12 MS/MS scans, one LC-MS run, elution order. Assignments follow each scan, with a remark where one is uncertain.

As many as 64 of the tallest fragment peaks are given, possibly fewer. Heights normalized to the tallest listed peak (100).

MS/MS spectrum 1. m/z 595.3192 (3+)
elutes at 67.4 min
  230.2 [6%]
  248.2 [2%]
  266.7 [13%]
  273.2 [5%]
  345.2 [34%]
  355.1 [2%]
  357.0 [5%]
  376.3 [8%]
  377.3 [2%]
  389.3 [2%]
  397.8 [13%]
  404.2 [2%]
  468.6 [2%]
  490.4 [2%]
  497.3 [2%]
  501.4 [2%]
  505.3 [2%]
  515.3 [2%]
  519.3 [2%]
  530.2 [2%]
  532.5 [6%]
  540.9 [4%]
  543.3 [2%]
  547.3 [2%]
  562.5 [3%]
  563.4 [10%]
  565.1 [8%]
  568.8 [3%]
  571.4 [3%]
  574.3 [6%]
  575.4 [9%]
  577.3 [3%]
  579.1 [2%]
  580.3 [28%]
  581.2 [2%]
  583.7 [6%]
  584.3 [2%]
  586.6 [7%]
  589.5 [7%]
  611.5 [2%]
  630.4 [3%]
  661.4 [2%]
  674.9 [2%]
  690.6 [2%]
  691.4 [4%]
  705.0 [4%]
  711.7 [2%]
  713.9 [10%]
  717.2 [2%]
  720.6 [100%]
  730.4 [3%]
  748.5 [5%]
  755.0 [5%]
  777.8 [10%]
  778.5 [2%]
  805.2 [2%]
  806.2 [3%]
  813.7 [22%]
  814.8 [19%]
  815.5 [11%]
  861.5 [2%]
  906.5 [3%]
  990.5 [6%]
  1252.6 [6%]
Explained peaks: y10++ (720.6), b1 (345.2), y4++ (397.8), y2++ (266.7), y1 (376.3), b9 (1252.6), y2 (532.5), b7 (990.5), b5 (748.5), b10++ (705.0), y7++ (562.5), y5-NH3 (906.5), y3-NH3 (630.4), b5-H2O (730.4), b3 (501.4), b6 (861.5), y1 M+1 (377.3), b4 (661.4)
Proposed peptide: (tmt)-N(deam)GVC(cam)SLEFDRK(tmt) (prob. 99%)
Monoisotopic mass: 1782.9340 Da | Mass error: +1.0 ppm | Explained intensity: 48% | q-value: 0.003

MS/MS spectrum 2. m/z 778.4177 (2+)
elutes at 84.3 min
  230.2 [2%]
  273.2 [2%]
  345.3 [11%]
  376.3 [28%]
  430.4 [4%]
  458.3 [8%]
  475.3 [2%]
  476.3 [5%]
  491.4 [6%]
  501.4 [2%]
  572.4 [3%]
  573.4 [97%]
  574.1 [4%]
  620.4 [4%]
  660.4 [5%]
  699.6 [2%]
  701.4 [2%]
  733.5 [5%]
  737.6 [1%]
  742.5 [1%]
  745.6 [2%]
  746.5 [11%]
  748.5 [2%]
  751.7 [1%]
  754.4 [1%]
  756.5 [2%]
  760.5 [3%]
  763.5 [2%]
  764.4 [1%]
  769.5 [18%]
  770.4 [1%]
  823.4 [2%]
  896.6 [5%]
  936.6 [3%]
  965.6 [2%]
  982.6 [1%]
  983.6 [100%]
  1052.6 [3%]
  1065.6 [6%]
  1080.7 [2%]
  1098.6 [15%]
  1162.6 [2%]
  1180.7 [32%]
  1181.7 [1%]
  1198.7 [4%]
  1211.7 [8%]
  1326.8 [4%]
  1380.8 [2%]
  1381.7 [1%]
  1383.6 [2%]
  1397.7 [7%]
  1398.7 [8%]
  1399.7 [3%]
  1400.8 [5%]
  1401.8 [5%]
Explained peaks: y6 (983.6), b3 (573.4), b8 (1180.7), y1 (376.3), precursor-H2O++ (769.5), y7 (1098.6), b1 (345.3), y8 (1211.7), b2 (458.3), y2 (491.4), b7 (1065.6), y5 (896.6), y4 (733.5), b4 (660.4), a2 (430.4), y3 (620.4), b6 (936.6), y6-H2O (965.6), b5 (823.4), y7-H2O (1080.7), b8-H2O (1162.6), b8 M+1 (1181.7)
Proposed peptide: (tmt)-DLN(deam)SYLEDK(tmt) (prob. 99%)
Monoisotopic mass: 1554.8183 Da | Mass error: +1.6 ppm | Explained intensity: 79% | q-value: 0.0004

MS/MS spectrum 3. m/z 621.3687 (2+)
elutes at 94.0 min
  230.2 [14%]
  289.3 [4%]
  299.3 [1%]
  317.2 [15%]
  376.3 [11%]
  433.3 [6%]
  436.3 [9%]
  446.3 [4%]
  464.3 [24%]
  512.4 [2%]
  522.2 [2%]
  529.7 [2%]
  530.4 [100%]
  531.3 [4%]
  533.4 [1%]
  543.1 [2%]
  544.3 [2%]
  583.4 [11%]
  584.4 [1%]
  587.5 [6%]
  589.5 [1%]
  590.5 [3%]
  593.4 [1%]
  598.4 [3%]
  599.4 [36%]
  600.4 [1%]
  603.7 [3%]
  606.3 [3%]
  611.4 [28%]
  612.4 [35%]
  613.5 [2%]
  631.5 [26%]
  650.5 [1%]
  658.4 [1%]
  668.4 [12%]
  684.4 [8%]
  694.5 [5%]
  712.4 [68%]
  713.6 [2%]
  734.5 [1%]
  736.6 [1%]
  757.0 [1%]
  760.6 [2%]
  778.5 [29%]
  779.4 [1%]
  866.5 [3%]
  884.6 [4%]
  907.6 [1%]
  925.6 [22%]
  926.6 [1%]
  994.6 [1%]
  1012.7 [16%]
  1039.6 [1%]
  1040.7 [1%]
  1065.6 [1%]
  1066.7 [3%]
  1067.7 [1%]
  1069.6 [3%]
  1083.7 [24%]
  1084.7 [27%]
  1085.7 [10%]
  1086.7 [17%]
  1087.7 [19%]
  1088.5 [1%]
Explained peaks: y3 (530.4), b4 (712.4), precursor-H2O++ (612.4), y5 (778.5), b3 (611.4), y4 (631.5), b2 (464.3), y6 (925.6), b1 (317.2), y1 (376.3), a3 (583.4), a2 (436.3), a4 (684.4), y2 (433.3), b4-H2O (694.5), a1 (289.3), y3 M+1 (531.3), b2-H2O (446.3), b6 (866.5), b4 M+1 (713.6), y5 M+1 (779.4), y6 M+1 (926.6)
Proposed peptide: (tmt)-SFFTPGK(tmt) (prob. 99%)
Monoisotopic mass: 1240.7222 Da | Mass error: +0.6 ppm | Explained intensity: 64% | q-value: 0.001

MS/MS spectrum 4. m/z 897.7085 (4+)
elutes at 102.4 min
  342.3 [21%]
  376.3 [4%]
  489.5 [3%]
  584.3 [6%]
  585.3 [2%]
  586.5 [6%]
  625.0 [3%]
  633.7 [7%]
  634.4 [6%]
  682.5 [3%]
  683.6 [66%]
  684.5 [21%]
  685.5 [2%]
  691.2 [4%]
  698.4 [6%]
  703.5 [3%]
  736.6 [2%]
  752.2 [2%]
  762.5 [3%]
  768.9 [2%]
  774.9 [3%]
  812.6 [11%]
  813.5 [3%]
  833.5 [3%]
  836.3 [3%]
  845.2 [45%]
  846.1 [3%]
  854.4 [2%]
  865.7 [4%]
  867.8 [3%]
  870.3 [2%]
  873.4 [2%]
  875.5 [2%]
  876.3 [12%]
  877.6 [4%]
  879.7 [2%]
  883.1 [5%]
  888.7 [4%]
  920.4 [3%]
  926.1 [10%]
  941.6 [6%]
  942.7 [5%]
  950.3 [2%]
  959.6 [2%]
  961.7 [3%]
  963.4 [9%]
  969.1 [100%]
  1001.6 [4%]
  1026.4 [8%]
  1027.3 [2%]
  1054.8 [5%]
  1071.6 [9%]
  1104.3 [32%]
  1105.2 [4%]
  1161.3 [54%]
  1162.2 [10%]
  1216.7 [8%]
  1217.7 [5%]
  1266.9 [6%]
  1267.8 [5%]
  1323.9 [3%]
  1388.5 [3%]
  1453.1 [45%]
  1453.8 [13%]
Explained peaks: b27+++ (969.1), y4 (683.6), b22++ (1161.3), b15++ (845.2), b27++ (1453.1), b21++ (1104.3), y4 M+1 (684.5), y4++ (342.3), y5 (812.6), b26+++ (926.1), b30+++ (1071.6), y3 (586.5), y6 (941.6), y9 (1266.9), y9 M+1 (1267.8), y7 (1054.8), y1 (376.3), y5 M+1 (813.5), b25++ (1323.9), y2 (489.5), y16++ (950.3)
Proposed peptide: (tmt)-HC(cam)STGSGSASFAHTAPPPAGVNPDLEEPPLK(tmt) selected as M+1 (prob. 55%); else (tmt)-HC(cam)STGSGSASFAHTAPPPAGVN(deam)PDLEEPPLK(tmt) (prob. 30%)

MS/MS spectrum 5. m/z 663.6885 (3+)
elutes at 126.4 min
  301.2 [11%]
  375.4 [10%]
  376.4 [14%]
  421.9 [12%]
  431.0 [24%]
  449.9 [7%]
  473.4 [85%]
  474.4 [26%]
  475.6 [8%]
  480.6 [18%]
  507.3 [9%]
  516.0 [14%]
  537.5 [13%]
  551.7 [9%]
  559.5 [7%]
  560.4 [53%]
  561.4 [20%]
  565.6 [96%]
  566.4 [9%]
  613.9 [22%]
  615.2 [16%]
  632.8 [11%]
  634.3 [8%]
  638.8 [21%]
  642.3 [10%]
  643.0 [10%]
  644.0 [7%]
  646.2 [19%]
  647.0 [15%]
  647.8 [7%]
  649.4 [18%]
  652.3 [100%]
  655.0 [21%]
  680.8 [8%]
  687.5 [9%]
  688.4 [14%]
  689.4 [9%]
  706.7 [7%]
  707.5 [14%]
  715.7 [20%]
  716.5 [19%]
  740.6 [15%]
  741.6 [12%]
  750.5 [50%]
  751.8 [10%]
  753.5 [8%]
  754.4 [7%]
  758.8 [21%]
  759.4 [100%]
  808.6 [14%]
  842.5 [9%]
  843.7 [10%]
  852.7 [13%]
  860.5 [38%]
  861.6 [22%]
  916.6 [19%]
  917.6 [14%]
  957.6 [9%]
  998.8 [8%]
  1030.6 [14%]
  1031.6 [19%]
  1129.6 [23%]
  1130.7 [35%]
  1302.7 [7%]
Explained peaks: b4 (652.3), b8++ (565.6), y2 (473.4), y3 (560.4), y6 (860.5), y2 M+1 (474.4), y6++ (431.0), b8 (1129.6), y6 M+1 (861.6), b9-H2O++ (613.9), b12++ (758.8), b11++ (715.7), y3 M+1 (561.4), b6 (916.6), y7++ (480.6), y1 (376.4), y4 (688.4), b7 (1030.6), b7++ (516.0), b6 M+1 (917.6), y8++ (537.5), b5 (753.5), b4-H2O (634.3)
Proposed peptide: (tmt)-FFAGTYNVN(deam)GQSPK(tmt) (prob. 85%); else anything else (prob. 15%)
Monoisotopic mass: 1988.0409 Da | Mass error: +1.4 ppm | Explained intensity: 52%

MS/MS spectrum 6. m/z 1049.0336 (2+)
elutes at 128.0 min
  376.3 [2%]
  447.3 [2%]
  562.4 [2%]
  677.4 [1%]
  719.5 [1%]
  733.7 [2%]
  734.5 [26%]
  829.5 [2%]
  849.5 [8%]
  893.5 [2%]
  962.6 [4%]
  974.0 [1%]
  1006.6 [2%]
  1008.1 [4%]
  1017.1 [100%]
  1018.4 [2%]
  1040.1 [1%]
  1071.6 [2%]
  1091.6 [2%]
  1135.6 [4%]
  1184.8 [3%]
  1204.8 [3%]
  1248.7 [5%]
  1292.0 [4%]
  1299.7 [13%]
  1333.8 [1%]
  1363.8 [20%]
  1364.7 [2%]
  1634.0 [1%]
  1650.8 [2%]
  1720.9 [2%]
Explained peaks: y5 (734.5), b10 (1363.8), y6 (849.5), b9 (1248.7), y7 (962.6), b8 (1135.6), y9 (1204.8), b6 (893.5), y8 (1091.6), b7 (1006.6), b10 M+1 (1364.7), y1 (376.3), b13 (1650.8), y2 (447.3), y4 (677.4)
Proposed peptide: (tmt)-M(ox)SGGWELELN(deam)GTEAK(tmt) (prob. 99%)
Monoisotopic mass: 2096.0502 Da | Mass error: +1.2 ppm | Explained intensity: 37% | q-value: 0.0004

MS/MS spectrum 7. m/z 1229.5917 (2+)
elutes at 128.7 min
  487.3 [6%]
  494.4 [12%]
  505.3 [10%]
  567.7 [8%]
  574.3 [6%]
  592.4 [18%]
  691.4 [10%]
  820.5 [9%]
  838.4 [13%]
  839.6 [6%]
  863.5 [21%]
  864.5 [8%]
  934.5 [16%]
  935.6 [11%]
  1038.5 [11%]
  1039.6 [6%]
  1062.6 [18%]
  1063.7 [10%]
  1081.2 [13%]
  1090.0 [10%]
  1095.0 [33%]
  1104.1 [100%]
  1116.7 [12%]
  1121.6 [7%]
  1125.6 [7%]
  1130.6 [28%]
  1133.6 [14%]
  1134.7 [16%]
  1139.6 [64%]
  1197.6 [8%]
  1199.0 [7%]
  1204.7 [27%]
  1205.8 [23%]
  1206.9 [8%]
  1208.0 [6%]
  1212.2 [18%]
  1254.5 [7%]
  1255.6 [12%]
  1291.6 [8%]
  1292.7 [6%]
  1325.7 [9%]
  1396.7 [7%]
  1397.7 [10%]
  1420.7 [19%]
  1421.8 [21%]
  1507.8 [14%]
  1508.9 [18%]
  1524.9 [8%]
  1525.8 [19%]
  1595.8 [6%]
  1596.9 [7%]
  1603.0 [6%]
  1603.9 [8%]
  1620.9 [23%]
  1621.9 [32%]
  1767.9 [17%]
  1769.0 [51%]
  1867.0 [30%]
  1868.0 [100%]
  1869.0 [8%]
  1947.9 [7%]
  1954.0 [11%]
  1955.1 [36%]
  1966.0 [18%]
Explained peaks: y19 (1868.0), b17 (1867.0), b11 (1204.7), b15 (1620.9), b11 M+1 (1205.8), b6 (863.5), b13 (1420.7), b9 (1062.6), y5 (592.4), b16 (1767.9), b7 (934.5), b10 (1133.6), b14 (1507.8), y7 (838.4), b2 (494.4), b10-NH3 (1116.7), y9 (1038.5), b7 M+1 (935.6), b18 (1954.0), y4 (505.3), b9 M+1 (1063.7), y6 (691.4), y7-H2O (820.5), y12 (1325.7), y15 (1524.9), b12 (1291.6), b6 M+1 (864.5), b15-NH3 (1603.9), y19 M+1 (1869.0), y20-NH3 (1947.9), y13 (1396.7), y11 (1254.5), b12 M+1 (1292.7), y9 M+1 (1039.6), y5-H2O (574.3), b15-H2O (1603.0), y4-H2O (487.3), y16 (1595.8)
Proposed peptide: (tmt)-YTPSGQAGAAASESLFVSN(deam)HAY (prob. 80%); else anything else (prob. 20%)

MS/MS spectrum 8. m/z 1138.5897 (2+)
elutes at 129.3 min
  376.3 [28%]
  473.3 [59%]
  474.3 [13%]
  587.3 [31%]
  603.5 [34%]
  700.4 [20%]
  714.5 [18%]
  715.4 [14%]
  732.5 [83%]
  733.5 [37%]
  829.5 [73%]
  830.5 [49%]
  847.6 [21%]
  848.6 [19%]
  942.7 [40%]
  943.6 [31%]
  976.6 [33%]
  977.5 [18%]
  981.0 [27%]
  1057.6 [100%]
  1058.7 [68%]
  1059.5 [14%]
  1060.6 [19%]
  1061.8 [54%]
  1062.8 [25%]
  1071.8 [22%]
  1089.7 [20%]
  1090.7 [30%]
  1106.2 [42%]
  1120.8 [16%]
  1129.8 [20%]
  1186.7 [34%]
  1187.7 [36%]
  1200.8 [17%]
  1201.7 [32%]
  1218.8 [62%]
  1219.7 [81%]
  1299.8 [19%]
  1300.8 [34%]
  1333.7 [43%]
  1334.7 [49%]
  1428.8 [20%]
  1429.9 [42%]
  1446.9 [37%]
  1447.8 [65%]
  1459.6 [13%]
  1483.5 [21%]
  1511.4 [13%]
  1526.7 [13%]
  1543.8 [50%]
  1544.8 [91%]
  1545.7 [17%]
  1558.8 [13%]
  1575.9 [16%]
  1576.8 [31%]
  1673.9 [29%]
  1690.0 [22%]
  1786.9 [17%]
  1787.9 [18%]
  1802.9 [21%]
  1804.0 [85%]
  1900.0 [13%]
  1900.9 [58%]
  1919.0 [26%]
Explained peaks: b7 (1057.6), y4 (732.5), b5 (829.5), b7 M+1 (1058.7), y8 (1218.8), b2 (473.3), b11 (1543.8), b5 M+1 (830.5), y9 (1333.7), b6 (942.7), y4 M+1 (733.5), y10 (1446.9), b8 (1186.7), y3 (603.5), y6 (976.6), b3 (587.3), y1 (376.3), y5 (847.6), y13 (1802.9), y7 (1089.7), b4 (700.4), b10 (1428.8), b9 (1299.8), y6 M+1 (977.5), b13 M+1 (1787.9), y4-H2O (714.5), y8-H2O (1200.8), b13 (1786.9), y11 (1575.9), b14 (1900.0), b2 M+1 (474.3), y11-NH3 (1558.8)
Proposed peptide: (tmt)-QDNLEIDEIEDENIK(tmt) selected as M+1 (prob. 99%)
Monoisotopic mass: 2274.1633 Da | Explained intensity: 51% | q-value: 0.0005

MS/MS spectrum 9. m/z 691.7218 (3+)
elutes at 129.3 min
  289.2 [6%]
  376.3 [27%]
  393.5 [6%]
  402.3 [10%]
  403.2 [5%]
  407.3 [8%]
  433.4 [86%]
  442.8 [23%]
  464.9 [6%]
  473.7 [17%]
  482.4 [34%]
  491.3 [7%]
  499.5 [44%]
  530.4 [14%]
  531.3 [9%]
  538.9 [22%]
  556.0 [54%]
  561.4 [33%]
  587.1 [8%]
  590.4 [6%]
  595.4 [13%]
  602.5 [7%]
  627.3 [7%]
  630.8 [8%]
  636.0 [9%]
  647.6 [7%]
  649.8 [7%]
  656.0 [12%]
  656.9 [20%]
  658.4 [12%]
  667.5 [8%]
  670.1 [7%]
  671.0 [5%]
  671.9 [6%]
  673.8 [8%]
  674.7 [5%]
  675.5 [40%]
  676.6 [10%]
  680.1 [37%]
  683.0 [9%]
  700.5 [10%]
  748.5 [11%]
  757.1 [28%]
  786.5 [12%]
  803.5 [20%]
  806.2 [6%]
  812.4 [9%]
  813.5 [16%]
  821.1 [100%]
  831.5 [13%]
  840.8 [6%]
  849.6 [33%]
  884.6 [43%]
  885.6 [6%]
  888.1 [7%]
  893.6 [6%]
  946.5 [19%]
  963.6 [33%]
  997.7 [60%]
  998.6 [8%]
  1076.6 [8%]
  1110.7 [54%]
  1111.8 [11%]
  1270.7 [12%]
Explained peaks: b12++ (821.1), y2 (433.4), b7 (997.7), b8++ (556.0), b8 (1110.7), b7++ (499.5), b6 (884.6), y4 (675.5), y6++ (482.4), y3 (561.4), y6 (963.6), b13++ (849.6), b11++ (757.1), y1 (376.3), b6++ (442.8), y7++ (538.9), y5 (803.5), y6-NH3 (946.5), b5 (813.5), y8++ (595.4), b9 (1270.7), y5-NH3 (786.5), y4-NH3 (658.4), b8 M+1 (1111.8), b4 (700.5), y5++ (402.3), y4 M+1 (676.6), b9++ (636.0), b7 M+1 (998.6), b5++ (407.3), y9++ (630.8), y7 (1076.6), b6 M+1 (885.6)
Proposed peptide: (tmt)-Q(deam)LNNLALLC(cam)QNQGK(tmt) (prob. 40%); else (tmt)-QLNN(deam)LALLC(cam)QNQGK(tmt) (prob. 30%); else (tmt)-QLN(deam)NLALLC(cam)QNQGK(tmt) (prob. 30%)

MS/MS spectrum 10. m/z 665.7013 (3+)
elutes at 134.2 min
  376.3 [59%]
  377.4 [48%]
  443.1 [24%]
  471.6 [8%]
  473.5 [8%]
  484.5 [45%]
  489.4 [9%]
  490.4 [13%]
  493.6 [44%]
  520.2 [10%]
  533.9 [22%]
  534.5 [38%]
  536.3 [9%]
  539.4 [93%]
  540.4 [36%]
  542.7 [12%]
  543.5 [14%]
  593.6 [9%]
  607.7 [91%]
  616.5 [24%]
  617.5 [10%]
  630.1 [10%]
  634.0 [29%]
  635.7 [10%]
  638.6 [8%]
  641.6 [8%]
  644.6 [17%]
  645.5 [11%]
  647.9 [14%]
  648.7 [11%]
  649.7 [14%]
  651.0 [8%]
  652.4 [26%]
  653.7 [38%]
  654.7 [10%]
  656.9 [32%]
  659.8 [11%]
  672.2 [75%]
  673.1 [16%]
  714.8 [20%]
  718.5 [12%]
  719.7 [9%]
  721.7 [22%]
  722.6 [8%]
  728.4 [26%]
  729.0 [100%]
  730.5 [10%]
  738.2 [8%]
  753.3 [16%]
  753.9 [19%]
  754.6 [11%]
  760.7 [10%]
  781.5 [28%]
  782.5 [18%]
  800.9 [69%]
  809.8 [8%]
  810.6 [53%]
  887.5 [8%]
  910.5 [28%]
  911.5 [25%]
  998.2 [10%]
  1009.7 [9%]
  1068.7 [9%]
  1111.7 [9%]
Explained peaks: y2 (539.4), b9++ (607.7), b10++ (672.2), y1 (376.3), b7++ (493.6), y2 M+1 (540.4), y4 (781.5), y5 (910.5), b11++ (728.4), y3 (652.4), b4 (616.5), b6++ (443.1), b8-H2O++ (533.9), y4 M+1 (782.5), b8++ (542.7), b4 M+1 (617.5), y6 (1009.7)
Proposed peptide: (tmt)-AIMAHMTVEEIYK(tmt) selected as M+1 (prob. 99%)
Monoisotopic mass: 1993.0782 Da | Explained intensity: 41% | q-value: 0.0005

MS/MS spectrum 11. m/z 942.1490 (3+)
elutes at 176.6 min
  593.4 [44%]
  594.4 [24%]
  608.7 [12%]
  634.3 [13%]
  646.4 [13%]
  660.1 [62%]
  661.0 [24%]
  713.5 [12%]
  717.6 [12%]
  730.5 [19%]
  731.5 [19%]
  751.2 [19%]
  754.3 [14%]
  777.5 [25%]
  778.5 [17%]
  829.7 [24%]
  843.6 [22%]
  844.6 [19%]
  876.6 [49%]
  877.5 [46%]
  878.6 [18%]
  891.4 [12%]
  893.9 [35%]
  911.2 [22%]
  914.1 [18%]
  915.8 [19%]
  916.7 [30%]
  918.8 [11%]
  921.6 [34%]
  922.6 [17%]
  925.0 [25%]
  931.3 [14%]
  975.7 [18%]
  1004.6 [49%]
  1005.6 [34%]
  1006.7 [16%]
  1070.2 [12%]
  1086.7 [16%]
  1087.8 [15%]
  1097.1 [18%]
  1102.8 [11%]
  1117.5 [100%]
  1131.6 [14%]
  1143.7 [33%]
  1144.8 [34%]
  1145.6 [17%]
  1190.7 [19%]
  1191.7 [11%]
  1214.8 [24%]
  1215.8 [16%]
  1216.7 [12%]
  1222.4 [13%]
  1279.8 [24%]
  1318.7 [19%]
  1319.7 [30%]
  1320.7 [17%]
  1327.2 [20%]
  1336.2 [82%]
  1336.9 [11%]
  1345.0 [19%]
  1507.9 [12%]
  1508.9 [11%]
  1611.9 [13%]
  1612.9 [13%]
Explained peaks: b10++ (660.1), b7 (1004.6), b6 (876.6), y5 (593.4), b7 M+1 (1005.6), y11 (1143.7), b5 (777.5), y12 (1214.8), y7 (843.6), y17++ (911.2), y6 (730.5), b10 (1318.7), y12 M+1 (1215.8), y10 (1086.7), b4 (646.4), y6-NH3 (713.5)
Proposed peptide: (tmt)-LATMMVQGQEYEAGGSVIHPLNLH (prob. 90%)
Monoisotopic mass: 2823.4251 Da | Mass error: +0.0 ppm | Explained intensity: 31% | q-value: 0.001 | Peptide ends: one end was not made by the enzyme

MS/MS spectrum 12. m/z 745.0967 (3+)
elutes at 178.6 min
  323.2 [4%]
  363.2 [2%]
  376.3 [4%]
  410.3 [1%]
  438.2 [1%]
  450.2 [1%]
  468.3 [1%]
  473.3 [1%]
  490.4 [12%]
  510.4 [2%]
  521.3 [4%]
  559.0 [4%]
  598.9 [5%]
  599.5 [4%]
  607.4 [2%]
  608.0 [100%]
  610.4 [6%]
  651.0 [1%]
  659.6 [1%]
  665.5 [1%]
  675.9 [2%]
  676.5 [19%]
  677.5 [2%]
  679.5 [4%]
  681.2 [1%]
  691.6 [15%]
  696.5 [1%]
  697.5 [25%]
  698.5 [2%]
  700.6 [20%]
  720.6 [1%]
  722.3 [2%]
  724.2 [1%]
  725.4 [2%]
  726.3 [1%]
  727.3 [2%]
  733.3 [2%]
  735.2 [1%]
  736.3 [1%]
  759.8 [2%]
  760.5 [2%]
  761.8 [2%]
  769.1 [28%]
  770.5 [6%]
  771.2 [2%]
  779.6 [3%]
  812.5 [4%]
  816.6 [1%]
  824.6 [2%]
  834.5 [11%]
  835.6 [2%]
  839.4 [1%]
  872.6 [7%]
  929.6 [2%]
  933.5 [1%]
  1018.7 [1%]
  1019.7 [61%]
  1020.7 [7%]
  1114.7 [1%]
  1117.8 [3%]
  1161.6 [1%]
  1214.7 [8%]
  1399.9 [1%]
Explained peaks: b8 (1019.7), y12++ (769.1), b5 (697.5), b12++ (700.6), y3 (676.5), b12-H2O++ (691.6), y2 (490.4), y5 (834.5), y9 (1214.7), b15++ (872.6), b4 (610.4), b14-H2O++ (770.5), y1 (376.3), b5-H2O (679.5), y13++ (812.5), b9++ (559.0), y8 (1117.8), b14++ (779.6), b16++ (929.6), b5 M+1 (698.5), y3 M+1 (677.5), y5 M+1 (835.6)
Proposed peptide: (tmt)-LGPISPPQPPSVSAWNK(tmt) (prob. 99%)
Monoisotopic mass: 2232.2672 Da | Mass error: +0.5 ppm | Explained intensity: 59% | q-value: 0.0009

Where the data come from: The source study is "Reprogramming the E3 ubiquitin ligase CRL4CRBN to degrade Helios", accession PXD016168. The sample was sourced from Homo sapiens. Recorded for this sample: run type: fraction series; strain: Jurkat; material: cells; health: T-cell acute lymphoblastic leukemia cell line; time: 4 hours; tmt channels: vehicle (DMSO) x3, ALV1 1 µM, ALV2 1 µM; fraction: 21. The digestion used trypsin. Note that the data were acquired on Orbitrap Fusion Lumos with CID fragmentation. Expect fragment mass errors of up to 0.5 m/z.